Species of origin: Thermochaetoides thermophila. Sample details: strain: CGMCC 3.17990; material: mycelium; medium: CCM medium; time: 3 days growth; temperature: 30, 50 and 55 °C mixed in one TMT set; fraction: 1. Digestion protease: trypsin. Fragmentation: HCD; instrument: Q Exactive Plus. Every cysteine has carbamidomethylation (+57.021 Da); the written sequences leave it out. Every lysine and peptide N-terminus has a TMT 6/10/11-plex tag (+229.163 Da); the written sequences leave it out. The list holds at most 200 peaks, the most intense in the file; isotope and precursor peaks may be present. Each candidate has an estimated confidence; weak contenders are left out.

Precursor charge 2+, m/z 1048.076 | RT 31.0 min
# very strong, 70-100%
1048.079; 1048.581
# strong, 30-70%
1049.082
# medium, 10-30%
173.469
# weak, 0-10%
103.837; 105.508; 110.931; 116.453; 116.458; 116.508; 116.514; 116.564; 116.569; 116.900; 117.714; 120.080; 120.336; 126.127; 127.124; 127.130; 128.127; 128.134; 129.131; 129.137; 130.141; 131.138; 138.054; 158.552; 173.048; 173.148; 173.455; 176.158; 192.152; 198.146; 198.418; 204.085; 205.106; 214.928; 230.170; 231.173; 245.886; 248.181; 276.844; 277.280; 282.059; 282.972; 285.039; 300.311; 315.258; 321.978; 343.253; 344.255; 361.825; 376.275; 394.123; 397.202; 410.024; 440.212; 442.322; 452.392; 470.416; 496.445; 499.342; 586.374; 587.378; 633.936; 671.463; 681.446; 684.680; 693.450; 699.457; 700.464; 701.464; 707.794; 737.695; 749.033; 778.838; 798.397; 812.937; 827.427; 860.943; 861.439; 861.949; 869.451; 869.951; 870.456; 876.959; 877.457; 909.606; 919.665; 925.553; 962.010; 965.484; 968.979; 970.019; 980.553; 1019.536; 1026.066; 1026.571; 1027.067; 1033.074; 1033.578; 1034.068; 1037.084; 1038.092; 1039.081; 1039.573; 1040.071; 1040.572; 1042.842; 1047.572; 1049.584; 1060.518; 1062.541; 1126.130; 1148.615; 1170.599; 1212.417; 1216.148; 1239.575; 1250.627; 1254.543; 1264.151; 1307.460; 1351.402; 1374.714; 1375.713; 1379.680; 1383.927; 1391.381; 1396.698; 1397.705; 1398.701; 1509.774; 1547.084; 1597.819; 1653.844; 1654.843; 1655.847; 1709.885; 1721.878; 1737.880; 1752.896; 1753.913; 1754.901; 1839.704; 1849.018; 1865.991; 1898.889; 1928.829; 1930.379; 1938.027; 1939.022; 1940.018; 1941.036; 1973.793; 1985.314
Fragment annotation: none
ID: unassigned
Neutral mass: 2094.137 Da